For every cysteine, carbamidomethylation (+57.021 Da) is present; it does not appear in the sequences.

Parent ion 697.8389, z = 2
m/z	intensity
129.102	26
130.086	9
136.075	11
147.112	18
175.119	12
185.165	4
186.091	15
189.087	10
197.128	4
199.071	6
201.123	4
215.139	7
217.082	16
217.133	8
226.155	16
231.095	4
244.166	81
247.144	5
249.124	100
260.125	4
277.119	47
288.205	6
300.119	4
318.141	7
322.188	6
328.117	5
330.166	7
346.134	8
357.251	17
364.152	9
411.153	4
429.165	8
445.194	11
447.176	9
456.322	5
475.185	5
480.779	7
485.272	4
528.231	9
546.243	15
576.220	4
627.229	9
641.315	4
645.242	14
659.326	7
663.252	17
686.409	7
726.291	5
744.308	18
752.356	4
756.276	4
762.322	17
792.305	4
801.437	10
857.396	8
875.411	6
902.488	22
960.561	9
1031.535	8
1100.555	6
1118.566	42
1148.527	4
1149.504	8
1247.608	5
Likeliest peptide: FESETDTEVIPK - high, 99%
Mods: none | Calculated monoisotopic mass: 1393.6613 Da | Error: +1.4 ppm | Intensity explained: 62% | Cleavages seen: 10 of 11 | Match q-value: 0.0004 | Neutral mass: 1393.663 Da | Residues the ladder does not order: T7-E8
Marked peaks:
y1-H2O+: 129.102
y1-NH3+: 130.086
y1+: 147.112
int(ES-CO): 189.087
int(ES-H2O): 199.071
int(ES): 217.082
y2-H2O+: 226.155
y2+: 244.166
a2+: 249.124
b2+: 277.119
int(TEV): 330.166
y3+: 357.251
b3+: 364.152
int(DTEV): 445.194
int(ESET): 447.176
y4+: 456.322
b4-H2O+: 475.185
y6+: 686.409
b7-H2O+: 792.305
y7+: 801.437
y8+: 902.488
y9+: 1031.535
y10-H2O+: 1100.555
y10+: 1118.566
y11+: 1247.608

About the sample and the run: Protein cleavage by trypsin. Acquired on Orbitrap Fusion Lumos.